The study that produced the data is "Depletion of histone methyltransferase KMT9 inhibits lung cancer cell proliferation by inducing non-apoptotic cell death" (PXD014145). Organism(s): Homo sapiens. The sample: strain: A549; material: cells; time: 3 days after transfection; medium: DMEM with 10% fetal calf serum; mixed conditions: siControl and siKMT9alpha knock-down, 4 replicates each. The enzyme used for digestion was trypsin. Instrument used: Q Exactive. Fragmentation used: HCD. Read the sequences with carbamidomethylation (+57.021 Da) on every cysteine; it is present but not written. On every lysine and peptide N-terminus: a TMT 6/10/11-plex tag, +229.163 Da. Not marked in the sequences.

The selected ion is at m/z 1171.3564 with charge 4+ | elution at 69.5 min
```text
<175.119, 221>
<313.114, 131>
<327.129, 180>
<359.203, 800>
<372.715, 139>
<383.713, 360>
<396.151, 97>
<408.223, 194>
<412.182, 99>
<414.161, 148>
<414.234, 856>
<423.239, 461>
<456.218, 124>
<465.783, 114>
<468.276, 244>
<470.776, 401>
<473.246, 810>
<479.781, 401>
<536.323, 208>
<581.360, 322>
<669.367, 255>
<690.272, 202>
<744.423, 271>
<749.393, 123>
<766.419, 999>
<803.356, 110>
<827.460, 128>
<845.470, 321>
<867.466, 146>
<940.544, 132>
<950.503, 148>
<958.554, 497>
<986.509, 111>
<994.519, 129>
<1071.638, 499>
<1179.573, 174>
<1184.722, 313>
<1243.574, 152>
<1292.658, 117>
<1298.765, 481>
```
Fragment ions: 766.419 = y7; 414.234 = b5-H2O^2; 473.246 = y4; 359.203 = y3; 1071.638 = b7; 958.554 = b6; 1298.765 = b9; 423.239 = b5^2; 470.776 = b6-H2O^2; 479.781 = b6^2; 383.713 = y7^2; 581.360 = b3; 845.470 = b5; 1184.722 = b8; 744.423 = b4; 669.367 = y6; 468.276 = b2; 175.119 = y1; 536.323 = b7^2; 690.272 = internal PDNSFE; 408.223 = internal PPVN; 327.129 = internal NPD; 1179.573 = y11-CH4SO; 1243.574 = y11; 950.503 = y9-CH4SO; 414.161 = internal PDNS; 867.466 = y8; 372.715 = b4^2; 940.544 = b6-H2O; 994.519 = b15^2; 827.460 = b5-H2O; 456.218 = y4-NH3; 749.393 = y7-NH3; 1292.658 = y12-CH4SO
Candidates, best first:
#1 THLYTLILNPDNSFEILVDQSVVNSGNLLNDM(+15.99)TPPVNPSR (high)
Mods: oxidation on M32
Monoisotopic mass: 4681.3901 Da
Error: +1.4 ppm
Share of listed intensity explained: 94%
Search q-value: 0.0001
Source protein: Calnexin (CANX, P27824)
Taxon: Homo sapiens
Residues the ladder does not order: T1-H2, P10-E15, I16-L29, N30-M32, P35-V36, P38-S39